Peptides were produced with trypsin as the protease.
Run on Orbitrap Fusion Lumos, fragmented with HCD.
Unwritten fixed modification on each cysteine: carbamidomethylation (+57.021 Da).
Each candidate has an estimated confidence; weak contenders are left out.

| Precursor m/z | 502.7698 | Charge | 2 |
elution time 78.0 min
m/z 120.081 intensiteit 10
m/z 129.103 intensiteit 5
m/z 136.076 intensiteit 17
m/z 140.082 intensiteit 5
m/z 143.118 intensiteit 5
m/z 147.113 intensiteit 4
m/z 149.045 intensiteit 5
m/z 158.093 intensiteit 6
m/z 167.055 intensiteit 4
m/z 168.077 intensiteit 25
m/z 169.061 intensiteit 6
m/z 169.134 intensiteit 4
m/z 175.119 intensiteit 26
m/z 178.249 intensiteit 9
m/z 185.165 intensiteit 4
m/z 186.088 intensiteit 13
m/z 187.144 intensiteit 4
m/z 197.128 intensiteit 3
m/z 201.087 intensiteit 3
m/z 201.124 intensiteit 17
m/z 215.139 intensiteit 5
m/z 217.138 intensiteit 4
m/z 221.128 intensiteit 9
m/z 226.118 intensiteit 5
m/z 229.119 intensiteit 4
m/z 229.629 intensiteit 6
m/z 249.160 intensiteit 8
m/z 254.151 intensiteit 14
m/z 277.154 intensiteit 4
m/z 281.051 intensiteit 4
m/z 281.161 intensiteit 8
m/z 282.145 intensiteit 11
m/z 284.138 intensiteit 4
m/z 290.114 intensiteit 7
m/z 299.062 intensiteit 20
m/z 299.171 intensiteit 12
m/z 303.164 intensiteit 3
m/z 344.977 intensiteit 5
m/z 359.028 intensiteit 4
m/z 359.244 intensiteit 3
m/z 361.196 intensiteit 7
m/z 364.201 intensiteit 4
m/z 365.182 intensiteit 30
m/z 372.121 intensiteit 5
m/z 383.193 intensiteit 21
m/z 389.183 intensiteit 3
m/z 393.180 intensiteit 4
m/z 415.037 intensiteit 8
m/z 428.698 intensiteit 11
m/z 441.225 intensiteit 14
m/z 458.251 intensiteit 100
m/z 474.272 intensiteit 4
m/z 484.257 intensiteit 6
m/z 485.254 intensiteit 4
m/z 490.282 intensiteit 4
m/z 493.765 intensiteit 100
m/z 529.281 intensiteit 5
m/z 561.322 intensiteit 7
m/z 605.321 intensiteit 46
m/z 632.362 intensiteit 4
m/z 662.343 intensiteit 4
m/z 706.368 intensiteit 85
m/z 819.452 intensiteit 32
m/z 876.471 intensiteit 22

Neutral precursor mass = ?
It is 1003.525 Da, since (m/z − 1.00728) × 2 gives that value.

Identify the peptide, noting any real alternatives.
1. QGITFPWR (prob. 99%)

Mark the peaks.
175.119	y1
361.196	y2
458.251	y3
605.321	y4
303.164	y4++
706.368	y5
819.452	y6
876.471	y7
186.088	b2
299.171	b3
441.225	y3-NH3
168.077	b2-H2O
169.061	b2-NH3
281.161	b3-H2O
282.145	b3-NH3
383.193	b4-NH3
529.281	b5-H2O
158.093	a2
493.765	parent-H2O++
187.144	int. IT-CO
197.128	int. IT-H2O
215.139	int. IT
284.138	int. PW
120.081	immonium F